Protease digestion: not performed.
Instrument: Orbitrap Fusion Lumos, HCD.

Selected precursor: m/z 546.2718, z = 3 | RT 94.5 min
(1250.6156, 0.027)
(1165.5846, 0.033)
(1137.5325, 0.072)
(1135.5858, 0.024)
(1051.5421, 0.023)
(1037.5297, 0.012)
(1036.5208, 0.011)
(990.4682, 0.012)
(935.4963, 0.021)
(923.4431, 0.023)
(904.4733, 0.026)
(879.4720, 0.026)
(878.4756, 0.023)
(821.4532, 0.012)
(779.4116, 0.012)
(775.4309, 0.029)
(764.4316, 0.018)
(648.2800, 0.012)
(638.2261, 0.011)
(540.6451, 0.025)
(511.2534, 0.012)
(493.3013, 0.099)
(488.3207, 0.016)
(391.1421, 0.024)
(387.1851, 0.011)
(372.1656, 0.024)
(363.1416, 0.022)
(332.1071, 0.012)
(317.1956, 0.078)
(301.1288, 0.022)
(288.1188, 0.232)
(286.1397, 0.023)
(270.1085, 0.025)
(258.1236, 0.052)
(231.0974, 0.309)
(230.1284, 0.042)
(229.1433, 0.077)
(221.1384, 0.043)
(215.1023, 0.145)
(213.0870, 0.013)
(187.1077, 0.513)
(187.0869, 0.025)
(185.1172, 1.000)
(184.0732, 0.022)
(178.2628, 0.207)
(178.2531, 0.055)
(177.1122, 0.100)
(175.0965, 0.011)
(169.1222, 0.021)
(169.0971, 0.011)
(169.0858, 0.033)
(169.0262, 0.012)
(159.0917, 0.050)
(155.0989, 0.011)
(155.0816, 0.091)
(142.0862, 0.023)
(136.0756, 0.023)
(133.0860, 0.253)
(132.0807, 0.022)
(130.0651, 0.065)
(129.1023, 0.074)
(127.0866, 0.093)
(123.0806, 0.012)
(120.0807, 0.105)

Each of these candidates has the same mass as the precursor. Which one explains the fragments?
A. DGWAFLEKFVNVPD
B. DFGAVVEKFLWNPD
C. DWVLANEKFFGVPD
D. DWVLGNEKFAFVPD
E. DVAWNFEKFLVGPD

E
In terms of matched b and y ions, the counts are 1 for A, 1 for B, 3 for C, 1 for D and 12 for E.

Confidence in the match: very strong
Peak labels:
  120.0807 imm(F)
  159.0917 imm(W)
  187.1077 a2
  213.0870 y2-H2O
  215.1023 b2
  231.0974 y2
  270.1085 y3-H2O
  286.1397 b3
  288.1188 y3
  372.1656 internal AWN
  387.1851 y4
  488.3207 internal KFLV
  775.4309 y7
  904.4733 y8
  990.4682 b8
  1051.5421 y9
  1137.5325 b9
  1165.5846 y10
  1250.6156 b10